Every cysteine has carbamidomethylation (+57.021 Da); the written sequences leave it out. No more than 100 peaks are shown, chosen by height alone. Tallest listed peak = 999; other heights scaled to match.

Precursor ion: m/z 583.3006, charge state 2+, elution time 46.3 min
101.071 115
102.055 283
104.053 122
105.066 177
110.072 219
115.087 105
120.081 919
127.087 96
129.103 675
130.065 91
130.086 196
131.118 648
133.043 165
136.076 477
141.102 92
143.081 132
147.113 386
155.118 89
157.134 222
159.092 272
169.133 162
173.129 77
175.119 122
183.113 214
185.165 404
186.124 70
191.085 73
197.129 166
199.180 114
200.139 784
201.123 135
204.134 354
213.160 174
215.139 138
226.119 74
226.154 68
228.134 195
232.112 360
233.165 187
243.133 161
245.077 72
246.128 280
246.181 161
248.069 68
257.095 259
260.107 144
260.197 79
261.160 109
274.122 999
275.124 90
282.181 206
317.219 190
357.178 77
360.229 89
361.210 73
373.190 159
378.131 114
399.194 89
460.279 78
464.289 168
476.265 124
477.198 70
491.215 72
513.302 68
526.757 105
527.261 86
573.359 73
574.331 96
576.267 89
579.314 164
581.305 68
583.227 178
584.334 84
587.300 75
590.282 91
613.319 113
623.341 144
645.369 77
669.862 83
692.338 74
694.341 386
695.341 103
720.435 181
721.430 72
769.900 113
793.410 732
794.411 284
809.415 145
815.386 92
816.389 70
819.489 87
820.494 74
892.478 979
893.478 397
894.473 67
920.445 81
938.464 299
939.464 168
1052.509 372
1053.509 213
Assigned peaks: {"274.122": "b2", "892.478": "y8", "120.081": "imm. F", "793.410": "y7", "129.103": "y1-H2O", "893.478": "y8 13C", "694.341": "y6", "147.113": "y1", "1052.509": "y9", "204.134": "y2", "794.411": "y7 13C", "246.128": "a2", "1053.509": "y9 13C", "130.086": "y1-NH3", "317.219": "y3", "464.289": "y4", "133.043": "imm. C(cam)", "579.314": "y5", "373.190": "b3", "378.131": "internal DDF", "526.757": "y9++", "695.341": "y6 13C", "275.124": "b2 13C", "527.261": "y9++ 13C", "491.215": "internal DDFL", "477.198": "internal VDDF", "186.124": "y2-H2O"}
Likeliest peptide: ICVVDDFLGK
Match probability: 99%
Theoretical neutral mass: 1164.5849 Da | Observed mass: 1164.587 Da | Order taken from the database: none

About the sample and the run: The sample originates from Homo sapiens. Conditions of this sample: strain: HEK293T; medium: DMEM with 10% fetal calf serum and 2 mM glutamine; method: Q Exactive, HCD, label-free. For these spectra the fragmentation method was HCD.